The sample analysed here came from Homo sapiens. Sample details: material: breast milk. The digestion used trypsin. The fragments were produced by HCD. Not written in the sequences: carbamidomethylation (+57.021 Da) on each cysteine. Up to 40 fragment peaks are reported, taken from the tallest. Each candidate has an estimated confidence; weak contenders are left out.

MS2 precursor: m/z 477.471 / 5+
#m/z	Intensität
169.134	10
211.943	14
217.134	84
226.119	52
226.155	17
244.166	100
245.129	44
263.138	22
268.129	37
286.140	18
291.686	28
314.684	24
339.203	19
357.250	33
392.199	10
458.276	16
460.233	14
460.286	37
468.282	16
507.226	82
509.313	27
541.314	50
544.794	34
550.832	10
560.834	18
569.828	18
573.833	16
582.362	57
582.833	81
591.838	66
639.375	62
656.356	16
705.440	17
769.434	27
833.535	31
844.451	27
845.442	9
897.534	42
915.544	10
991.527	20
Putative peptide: GRVM(+15.99)PVLKSPTIPFFDPQIPK
Conf.: 0.99
Modifications: oxidation on M4
Molecular formula: C112H179N27O28S
Share of listed intensity explained: 82%
Organism: Homo sapiens
Observed mass: 2382.319 Da
Order not shown by the fragments: G1-M4, P5-V6, S9-P10, F15-D16, P17-Q18, P20-K21
Annotated peaks: 244.166 -> y2, 217.134 -> internal-PF-CO, 507.226 -> internal-PFFD, 582.833 -> b11-H2O(2+), 591.838 -> b11(2+), 639.375 -> b12-H2O(2+), 582.362 -> y5, 226.119 -> internal-PQ, 541.314 -> b10(2+), 245.129 -> internal-PF, 897.534 -> b8, 268.129 -> internal-SPT-H2O, 544.794 -> y9(2+), 357.250 -> y3, 833.535 -> b8-CH4SO, 291.686 -> y5(2+), 844.451 -> y7, 769.434 -> b7, 991.527 -> y8, 339.203 -> internal-PQI, 286.140 -> internal-SPT, 226.155 -> y2-H2O, 705.440 -> b7-CH4SO, 468.282 -> y4-NH3, 656.356 -> b6, 460.233 -> b4, 392.199 -> internal-PFF